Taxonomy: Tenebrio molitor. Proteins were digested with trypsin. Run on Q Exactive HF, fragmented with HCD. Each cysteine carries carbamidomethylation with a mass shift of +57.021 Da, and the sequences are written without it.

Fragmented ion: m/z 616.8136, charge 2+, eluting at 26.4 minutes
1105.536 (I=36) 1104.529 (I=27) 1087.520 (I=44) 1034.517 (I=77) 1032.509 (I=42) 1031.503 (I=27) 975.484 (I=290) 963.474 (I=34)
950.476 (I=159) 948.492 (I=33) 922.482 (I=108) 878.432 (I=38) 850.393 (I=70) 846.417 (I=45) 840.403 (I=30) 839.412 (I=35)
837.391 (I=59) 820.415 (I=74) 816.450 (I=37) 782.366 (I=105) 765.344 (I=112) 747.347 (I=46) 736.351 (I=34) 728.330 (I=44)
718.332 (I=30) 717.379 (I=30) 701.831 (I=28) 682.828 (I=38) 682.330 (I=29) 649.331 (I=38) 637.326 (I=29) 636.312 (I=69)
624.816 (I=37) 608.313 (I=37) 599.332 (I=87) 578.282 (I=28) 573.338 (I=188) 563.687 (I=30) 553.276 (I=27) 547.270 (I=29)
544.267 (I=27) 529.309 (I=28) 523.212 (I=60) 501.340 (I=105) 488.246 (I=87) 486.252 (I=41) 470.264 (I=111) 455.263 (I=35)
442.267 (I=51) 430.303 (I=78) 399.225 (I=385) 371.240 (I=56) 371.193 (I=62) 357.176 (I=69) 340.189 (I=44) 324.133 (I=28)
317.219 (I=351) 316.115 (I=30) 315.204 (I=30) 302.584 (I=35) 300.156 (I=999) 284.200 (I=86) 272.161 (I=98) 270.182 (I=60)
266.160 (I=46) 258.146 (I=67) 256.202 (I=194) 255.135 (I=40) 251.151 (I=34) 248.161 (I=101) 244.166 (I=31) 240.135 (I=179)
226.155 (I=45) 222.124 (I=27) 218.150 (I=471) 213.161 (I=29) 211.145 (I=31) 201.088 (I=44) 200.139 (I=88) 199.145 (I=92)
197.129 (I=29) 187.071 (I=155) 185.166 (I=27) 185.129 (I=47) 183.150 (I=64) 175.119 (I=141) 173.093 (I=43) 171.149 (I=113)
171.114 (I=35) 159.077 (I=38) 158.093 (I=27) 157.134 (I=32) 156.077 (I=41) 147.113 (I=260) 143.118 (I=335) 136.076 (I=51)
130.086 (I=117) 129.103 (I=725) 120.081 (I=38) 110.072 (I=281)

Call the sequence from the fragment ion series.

Precursor neutral mass is 1231.613 Da (m/z 616.8136, charge state 2+).

The y-ion series, read from the C-terminus, with a start of 19.018 (water plus a proton):
y1 147.113: +128.095 = K
y2 248.161: +101.048 = T
y? 765.344: +517.183 = a gap, not read here
y? 878.432: +113.088 = L/I
y? 975.484: +97.052 = P
y? 1104.529: +129.045 = E
MH+ exceeds the last y ion by 128.09, corresponding to K

The steps fix KEPL<gap 517.183>TK, where a mass stands for residues that they leave open. Any L could be I.

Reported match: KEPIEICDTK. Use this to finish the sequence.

517.183 Da is EIC[+57.0215]D, whose residues add up to 517.184.
The peptide's calculated mass is 1231.612 Da.

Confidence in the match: 0.99
Peak identities:
129.103: y1-H2O
975.484: y8
147.113: y1
240.135: b2-H2O
130.086: y1-NH3
765.344: y6
248.161: y2
488.246: y8 2+
258.146: b2
878.432: y7
1105.536: y9 isotope
1104.529: y9